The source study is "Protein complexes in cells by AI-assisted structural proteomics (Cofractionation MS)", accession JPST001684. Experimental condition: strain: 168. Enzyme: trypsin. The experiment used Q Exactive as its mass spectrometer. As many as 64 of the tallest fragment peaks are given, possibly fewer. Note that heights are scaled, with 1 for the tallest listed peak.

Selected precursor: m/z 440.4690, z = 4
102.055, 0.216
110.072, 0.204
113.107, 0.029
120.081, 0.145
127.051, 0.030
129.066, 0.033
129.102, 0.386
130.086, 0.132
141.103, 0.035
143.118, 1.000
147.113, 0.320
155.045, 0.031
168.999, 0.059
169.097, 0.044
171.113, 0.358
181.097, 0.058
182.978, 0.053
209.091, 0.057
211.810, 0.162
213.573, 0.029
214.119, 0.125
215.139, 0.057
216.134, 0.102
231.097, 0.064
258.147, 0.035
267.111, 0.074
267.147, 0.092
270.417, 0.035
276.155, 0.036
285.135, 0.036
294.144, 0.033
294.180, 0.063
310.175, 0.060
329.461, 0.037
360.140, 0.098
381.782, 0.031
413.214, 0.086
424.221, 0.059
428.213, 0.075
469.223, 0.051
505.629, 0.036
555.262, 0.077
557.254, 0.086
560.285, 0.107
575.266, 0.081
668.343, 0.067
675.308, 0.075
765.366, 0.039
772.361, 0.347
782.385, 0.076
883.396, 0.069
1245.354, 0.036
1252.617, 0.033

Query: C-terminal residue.
K, lysine.

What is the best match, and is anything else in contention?
- SKTEELGIEPDFHEK | 99%

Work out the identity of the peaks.
102.055 [imm(E)]; 110.072 [imm(H)]; 120.081 [imm(F)]; 129.102 [y1-H2O]; 130.086 [y1-NH3]; 147.113 [y1]; 216.134 [b2]; 258.147 [y2-H2O]; 276.155 [y2]; 360.140 [TEE internal]; 413.214 [y3]; 428.213 [b4-H2O]; 557.254 [b5-H2O]; 560.285 [y4]; 575.266 [b5]; 675.308 [y5]; 772.361 [y6]; 883.396 [y7-H2O]